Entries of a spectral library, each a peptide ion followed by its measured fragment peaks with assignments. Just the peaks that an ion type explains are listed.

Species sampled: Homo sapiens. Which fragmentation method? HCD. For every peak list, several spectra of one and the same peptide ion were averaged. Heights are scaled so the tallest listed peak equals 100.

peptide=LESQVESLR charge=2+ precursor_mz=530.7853
101.071 2 imm Q
102.055 5 imm E
158.092 2 y1-NH3
173.129 1 internal SL-CO
175.119 10 y1
183.113 2 internal SL-H2O
198.088 3 internal SQ-H2O
199.072 3 internal ES-H2O
201.124 2 internal SL
215.139 56 a2
216.098 13 internal SQ
217.083 2 internal ES
229.119 1 internal VE
243.134 32 b2
271.177 1 y2-NH3
288.203 3 y2
298.141 1 internal VES-H2O
312.156 3 b3-H2O
315.167 3 internal SQV
316.151 2 internal VES
327.131 4 internal ESQ-H2O
330.166 4 b3
345.141 1 internal ESQ
357.202 3 y6-H2O^2+
375.236 16 y3
400.717 1 y7-H2O^2+
401.210 2 y7-NH3^2+
440.215 2 b4-H2O
444.208 2 internal ESQV
458.227 1 b4
486.268 3 y4-H2O
487.249 1 y4-NH3
504.279 32 y4
521.781 1 parent-H2O^2+
603.347 40 y5
713.396 2 y6-H2O
714.380 7 y6-NH3
731.406 14 y6
800.427 4 y7-H2O
801.416 4 y7-NH3
818.438 100 y7
929.471 6 y8-H2O
947.481 18 y8
P(correct): 99%